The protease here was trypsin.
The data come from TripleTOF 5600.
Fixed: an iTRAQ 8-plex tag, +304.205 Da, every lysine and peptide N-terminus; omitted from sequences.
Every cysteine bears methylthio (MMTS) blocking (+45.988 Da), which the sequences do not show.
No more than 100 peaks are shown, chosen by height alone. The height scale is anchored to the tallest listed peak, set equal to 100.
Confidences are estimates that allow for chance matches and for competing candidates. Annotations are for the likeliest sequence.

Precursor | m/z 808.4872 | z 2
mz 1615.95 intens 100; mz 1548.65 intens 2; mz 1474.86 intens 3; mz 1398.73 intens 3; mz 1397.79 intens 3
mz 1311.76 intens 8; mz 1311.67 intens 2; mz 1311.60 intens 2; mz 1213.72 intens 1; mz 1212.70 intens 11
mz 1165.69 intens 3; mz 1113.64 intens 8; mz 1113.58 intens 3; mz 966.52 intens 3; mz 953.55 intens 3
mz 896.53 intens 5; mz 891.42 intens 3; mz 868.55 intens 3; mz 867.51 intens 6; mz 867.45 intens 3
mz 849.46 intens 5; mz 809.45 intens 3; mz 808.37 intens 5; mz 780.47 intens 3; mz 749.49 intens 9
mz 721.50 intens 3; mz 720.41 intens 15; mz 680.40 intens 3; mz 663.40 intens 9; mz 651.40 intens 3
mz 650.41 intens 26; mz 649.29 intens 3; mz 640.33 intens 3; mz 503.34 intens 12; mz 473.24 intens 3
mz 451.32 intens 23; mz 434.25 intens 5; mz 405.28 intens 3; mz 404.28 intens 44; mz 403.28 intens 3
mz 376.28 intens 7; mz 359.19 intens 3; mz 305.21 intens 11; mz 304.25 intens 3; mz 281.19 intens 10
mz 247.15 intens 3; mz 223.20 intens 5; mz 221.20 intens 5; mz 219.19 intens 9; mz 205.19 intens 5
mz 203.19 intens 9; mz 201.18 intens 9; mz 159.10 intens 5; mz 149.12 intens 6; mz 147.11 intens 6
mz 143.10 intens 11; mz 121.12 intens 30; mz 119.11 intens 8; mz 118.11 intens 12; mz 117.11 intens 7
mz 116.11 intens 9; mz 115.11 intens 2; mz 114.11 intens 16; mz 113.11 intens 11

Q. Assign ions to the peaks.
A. [(451.32, "y1 +K"), (663.40, "y3 +PD"), (720.41, "y4 +G"), (434.25, "y5++ +F"), (1113.64, "y7 +FV"), (1212.70, "y8 +V"), (404.28, "b1 +V"), (503.34, "b2 +V"), (650.41, "b3 +F"), (749.49, "b4 +V"), (849.46, "y5-H2O"), (376.28, "a1"), (113.11, "reporter ion"), (114.11, "reporter ion"), (115.11, "reporter ion"), (116.11, "reporter ion"), (117.11, "reporter ion"), (118.11, "reporter ion"), (119.11, "reporter ion"), (121.12, "reporter ion")]

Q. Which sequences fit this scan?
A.
1. VVFVFGPDK (very strong, 99%)

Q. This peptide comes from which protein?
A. Peroxiredoxin-6 (PRDX6, P30041), residues 133 to 141.

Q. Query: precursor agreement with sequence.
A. Taking 808.4870 as the calculated m/z, the error equals +0.2 ppm.

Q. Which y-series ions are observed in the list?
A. y1, y3, y4, y5, y7 and y8.

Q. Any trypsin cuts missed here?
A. No.